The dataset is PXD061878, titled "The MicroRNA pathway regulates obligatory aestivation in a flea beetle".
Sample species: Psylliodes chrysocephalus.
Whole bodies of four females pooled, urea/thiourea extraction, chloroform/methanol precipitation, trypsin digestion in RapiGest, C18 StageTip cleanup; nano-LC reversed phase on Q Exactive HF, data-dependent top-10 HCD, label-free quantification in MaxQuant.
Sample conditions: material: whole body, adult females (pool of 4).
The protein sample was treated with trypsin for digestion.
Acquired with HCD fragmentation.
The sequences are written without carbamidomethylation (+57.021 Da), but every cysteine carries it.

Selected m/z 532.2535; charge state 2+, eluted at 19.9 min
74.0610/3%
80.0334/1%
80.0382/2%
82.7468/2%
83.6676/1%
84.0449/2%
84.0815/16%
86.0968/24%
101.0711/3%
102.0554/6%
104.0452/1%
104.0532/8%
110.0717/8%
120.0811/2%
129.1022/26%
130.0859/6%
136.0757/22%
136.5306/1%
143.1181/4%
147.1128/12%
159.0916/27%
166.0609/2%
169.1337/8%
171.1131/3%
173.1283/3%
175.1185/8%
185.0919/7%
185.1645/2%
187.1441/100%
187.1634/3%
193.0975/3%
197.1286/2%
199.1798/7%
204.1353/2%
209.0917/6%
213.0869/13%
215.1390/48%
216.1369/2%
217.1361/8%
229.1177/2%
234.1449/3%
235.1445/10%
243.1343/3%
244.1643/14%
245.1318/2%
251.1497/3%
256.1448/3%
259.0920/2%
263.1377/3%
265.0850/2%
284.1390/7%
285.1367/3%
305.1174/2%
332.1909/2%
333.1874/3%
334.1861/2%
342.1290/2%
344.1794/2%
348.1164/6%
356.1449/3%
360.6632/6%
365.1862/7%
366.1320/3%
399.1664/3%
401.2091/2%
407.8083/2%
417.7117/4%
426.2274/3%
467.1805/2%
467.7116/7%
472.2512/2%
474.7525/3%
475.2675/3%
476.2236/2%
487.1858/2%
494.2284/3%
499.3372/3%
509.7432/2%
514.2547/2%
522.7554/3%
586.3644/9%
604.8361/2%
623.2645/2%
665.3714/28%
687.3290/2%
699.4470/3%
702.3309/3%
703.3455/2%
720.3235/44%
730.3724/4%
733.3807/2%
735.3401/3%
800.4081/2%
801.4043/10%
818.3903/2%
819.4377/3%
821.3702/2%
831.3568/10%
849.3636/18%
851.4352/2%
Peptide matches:
#1 TLEPEEMSK: almost certain
PTMs: none
Explained intensity: 52%
Protein match: Sphingomyelin phosphodiesterase (PSYICH_LOCUS6070, A0A9P0GBJ2)
Organism: Psylliodes chrysocephalus
Order not fixed by the main ion series: T1-L2
Assigned peaks: y1 = 147.11, y2 = 234.14, y3 = 365.19, y4 = 494.23, y5 = 623.26, y6 = 720.32, y6 2+ = 360.66, y7 = 849.36, b2 = 215.14, b3 = 344.18, y1-H2O = 129.10, y1-NH3 = 130.09, y2-H2O = 216.14, y4-H2O = 476.22, y7-H2O = 831.36, b2-H2O = 197.13, a1 = 74.06, a2 = 187.14, LE internal = 243.13, EE internal = 259.09, EPE internal = 356.14, PEEM internal = 487.19, E-H2O immonium = 84.04, K-NH3 immonium = 84.08, L/I immonium = 86.10, E immonium = 102.06, M immonium = 104.05
Probably mixed in: DSYLSPVKR/2 at m/z 532.79, with y1 = 175.12, b3 = 366.13, y4 = 499.34, y5 = 586.36, y6 = 699.45